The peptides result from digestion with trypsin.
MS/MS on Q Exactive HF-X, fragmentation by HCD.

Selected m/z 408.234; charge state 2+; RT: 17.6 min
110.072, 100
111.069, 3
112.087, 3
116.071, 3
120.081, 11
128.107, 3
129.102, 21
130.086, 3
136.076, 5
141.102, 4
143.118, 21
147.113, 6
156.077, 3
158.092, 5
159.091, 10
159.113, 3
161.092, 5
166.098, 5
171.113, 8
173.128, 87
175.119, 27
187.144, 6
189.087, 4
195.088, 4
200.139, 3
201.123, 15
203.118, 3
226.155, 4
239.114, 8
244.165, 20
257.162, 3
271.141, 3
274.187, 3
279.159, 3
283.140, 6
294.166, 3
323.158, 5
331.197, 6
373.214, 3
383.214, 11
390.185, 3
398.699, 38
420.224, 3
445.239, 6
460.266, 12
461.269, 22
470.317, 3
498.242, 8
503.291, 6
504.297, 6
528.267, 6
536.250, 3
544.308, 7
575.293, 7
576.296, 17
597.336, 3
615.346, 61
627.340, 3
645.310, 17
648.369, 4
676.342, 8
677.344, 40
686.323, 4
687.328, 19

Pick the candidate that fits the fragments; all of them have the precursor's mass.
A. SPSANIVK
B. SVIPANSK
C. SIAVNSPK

(C)
Looking at matched b and y ions, we get 1 for A, 1 for B and 7 for C.

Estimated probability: 0.99
Fragment assignments:
y1-H2O 129.102
y1-NH3 130.086
y1 147.113
a2 173.128
b2 201.123
y2-H2O 226.155
y2 244.165
y3 331.197
y4 445.239
y5 544.308
y6-H2O 597.336
y6 615.346